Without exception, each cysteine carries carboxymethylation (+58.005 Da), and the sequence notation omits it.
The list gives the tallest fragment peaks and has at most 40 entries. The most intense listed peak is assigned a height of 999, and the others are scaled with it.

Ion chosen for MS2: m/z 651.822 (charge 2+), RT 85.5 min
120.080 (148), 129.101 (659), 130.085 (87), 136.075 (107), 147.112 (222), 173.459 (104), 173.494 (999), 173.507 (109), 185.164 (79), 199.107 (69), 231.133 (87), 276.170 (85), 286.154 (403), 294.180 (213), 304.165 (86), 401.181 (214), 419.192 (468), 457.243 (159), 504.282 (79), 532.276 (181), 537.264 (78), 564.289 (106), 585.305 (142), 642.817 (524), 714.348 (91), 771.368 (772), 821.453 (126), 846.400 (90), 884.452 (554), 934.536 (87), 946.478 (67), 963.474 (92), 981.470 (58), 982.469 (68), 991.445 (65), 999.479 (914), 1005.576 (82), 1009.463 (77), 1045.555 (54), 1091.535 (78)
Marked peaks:
120.080,imm(F)
129.101,y1-H2O+
130.085,y1-NH3+
136.075,imm(Y)
147.112,y1+
276.170,a2+
286.154,b2-H2O+
294.180,y2+
304.165,b2+
401.181,b3-H2O+
419.192,b3+
457.243,y3+
504.282,a4+
532.276,b4+
564.289,y9++
585.305,y4+
642.817,p-H2O++
714.348,y5+
771.368,y6+
846.400,b7+
884.452,y7+
981.470,y8-H2O+
982.469,y8-H2O+ iso1
991.445,b8-H2O+
999.479,y8+
1009.463,b8+
Proposed peptides:
1) (fo)-FKDLGEQYFK (prob. 90%)
Elemental formula: C62H87N13O18; Intensity explained: 76%; Bonds covered: 9 of 9; Stretches of unproven order: none

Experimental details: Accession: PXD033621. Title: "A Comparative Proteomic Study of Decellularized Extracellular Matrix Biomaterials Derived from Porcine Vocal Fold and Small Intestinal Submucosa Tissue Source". Organism of origin: Sus scrofa. Conditions of this sample: material: small intestinal submucosa; treatment: decellularized (commercial). The digesting enzyme was trypsin. Measurements were performed with Orbitrap Fusion as the instrument.